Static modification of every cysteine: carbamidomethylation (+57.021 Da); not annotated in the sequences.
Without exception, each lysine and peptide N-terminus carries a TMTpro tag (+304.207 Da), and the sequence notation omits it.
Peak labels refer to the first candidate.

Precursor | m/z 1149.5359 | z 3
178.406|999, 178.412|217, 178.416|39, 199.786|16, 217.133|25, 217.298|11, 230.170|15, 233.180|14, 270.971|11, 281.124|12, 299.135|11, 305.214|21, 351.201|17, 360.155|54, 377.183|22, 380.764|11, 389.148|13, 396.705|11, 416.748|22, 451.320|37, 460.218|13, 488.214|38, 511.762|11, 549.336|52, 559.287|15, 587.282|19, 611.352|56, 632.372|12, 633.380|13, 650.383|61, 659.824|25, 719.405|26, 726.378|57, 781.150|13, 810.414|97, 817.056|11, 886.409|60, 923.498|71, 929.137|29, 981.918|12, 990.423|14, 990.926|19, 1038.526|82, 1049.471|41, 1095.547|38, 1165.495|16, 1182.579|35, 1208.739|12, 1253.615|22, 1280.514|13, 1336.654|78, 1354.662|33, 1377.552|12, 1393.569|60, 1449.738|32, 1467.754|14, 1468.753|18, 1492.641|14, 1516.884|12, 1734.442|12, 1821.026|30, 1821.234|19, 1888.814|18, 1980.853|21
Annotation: 305.214 -> whole tag | 360.155 -> internal PFD | 389.148 -> internal CLD | 451.320 -> y1 | 488.214 -> internal PFDQ | 549.336 -> b2 | 587.282 -> internal PFDQV | 611.352 -> y2 | 632.372 -> b3-18 | 650.383 -> b3 | 726.378 -> y3 | 810.414 -> b4 | 886.409 -> y4 | 923.498 -> b5 | 981.918 -> y13-17^2 | 990.423 -> y13^2 | 990.926 -> y13^2+i | 1038.526 -> b6 | 1049.471 -> y5 | 1095.547 -> b7 | 1182.579 -> b8 | 1253.615 -> b9 | 1336.654 -> b10-18 | 1354.662 -> b10 | 1393.569 -> y8 | 1449.738 -> b11-18 | 1467.754 -> b11 | 1468.753 -> b11+i | 1492.641 -> y9
Shortlist:
1. PFTCLDGSATIPFDQVNDDYCDCK 99%
Mods: only the fixed ones; Formula: C136[13C]14H226N32[15N]4O50S3; Calculated monoisotopic mass: 3445.5762 Da; Matched intensity: 40%; From protein: Glucosidase 2 subunit beta (PRKCSH, P14314); Taxon: Homo sapiens; Observed mass: 3445.586 Da; Residues whose order the peaks leave open: P1-F2, P12-Q15, N17-D19

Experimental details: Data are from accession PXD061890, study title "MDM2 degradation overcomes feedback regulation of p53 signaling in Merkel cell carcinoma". Derived from Homo sapiens. Protein cleavage by trypsin. Which instrument and fragmentation? Orbitrap Fusion Lumos and HCD.